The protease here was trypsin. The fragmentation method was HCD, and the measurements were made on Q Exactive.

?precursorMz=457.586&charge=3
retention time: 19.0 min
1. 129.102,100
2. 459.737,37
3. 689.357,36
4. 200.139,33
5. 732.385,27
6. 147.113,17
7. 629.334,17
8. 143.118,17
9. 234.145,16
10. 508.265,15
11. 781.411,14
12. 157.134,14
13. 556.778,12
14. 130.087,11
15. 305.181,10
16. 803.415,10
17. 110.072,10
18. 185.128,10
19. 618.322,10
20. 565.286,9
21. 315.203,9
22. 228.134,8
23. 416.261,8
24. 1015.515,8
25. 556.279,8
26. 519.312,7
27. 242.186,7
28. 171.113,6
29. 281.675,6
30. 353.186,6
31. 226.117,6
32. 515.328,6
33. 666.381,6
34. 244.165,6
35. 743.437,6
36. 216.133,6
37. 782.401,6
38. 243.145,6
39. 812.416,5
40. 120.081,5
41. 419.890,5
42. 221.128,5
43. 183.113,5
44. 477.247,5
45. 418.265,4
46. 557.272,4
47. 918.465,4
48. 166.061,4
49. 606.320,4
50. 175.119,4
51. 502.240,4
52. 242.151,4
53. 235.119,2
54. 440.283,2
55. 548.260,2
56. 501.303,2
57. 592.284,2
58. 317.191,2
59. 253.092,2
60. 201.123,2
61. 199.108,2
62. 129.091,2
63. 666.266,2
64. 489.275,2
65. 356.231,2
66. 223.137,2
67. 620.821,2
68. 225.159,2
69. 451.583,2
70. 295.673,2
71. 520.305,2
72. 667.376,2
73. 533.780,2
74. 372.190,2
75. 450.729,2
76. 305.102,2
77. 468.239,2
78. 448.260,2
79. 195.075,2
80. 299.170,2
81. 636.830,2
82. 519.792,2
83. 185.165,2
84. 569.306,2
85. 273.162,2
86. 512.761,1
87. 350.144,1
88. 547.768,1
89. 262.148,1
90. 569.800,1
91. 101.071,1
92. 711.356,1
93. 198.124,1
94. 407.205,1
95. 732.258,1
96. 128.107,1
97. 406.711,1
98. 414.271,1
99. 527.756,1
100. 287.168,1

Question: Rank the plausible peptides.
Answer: LKNPHDFTIASK - 0.99

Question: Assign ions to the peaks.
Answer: y1-H2O = 129.102 | y8 2+ = 459.737 | y1 = 147.113 | y11 2+ = 629.334 | y2 = 234.145 | y9 2+ = 508.265 | y7 = 781.411 | y10-NH3 2+ = 556.778 | y1-NH3 = 130.087 | y3 = 305.181 | immonium H = 110.072 | y10 2+ = 565.286 | y9 = 1015.515 | y10-H2O 2+ = 556.279 | y5 = 519.312 | b2 = 242.186 | b6 2+ = 353.186 | y6 = 666.381 | y2-H2O = 216.133 | immonium F = 120.081 | y11 3+ = 419.890 | b8 2+ = 477.247 | y4 = 418.265 | y8 = 918.465 | y5-H2O = 501.303 | y4-NH3 2+ = 201.123 | b3 = 356.231 | y11-NH3 2+ = 620.821 | b2-NH3 = 225.159 | parent-H2O 3+ = 451.583 | b5 2+ = 295.673 | b9 2+ = 533.780 | y8-H2O 2+ = 450.729 | b8-H2O 2+ = 468.239 | b10 2+ = 569.306 | internal PHD = 350.144 | y3-H2O = 287.168